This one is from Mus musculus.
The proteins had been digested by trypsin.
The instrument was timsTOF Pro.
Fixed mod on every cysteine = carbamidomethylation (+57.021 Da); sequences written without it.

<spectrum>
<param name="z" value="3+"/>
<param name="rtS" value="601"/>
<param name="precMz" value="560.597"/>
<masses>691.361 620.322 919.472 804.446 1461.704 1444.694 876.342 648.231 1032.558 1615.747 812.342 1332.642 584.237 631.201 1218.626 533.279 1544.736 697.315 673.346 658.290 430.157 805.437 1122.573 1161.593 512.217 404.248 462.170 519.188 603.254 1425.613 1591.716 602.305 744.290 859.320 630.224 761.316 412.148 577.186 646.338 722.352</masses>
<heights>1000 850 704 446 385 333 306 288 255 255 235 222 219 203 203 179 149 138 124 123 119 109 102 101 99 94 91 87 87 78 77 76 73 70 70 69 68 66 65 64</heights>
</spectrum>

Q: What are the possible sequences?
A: AM[+15.9949]ENGEIDLASEEKK, probability 0.99

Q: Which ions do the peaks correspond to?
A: 404.248 (y3), 430.157 (int(ENGE)), 462.170 (b4), 519.188 (b5), 602.305 (y5-H2O), 620.322 (y5), 630.224 (b6-H2O), 631.201 (b6-NH3), 648.231 (b6), 673.346 (y6-H2O), 691.361 (y6), 697.315 (b7-CH4SO), 722.352 (y13-H2O 2+), 744.290 (b7-NH3), 761.316 (b7), 804.446 (y7), 812.342 (b8-CH4SO), 859.320 (b8-NH3), 876.342 (b8), 919.472 (y8), 1032.558 (y9), 1161.593 (y10), 1218.626 (y11), 1332.642 (y12), 1444.694 (y13-NH3), 1461.704 (y13), 1544.736 (y14-CH4SO), 1591.716 (y14-NH3)

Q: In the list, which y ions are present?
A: y3, y5, y6, y7, y8, y9, y10, y11, y12 and y13.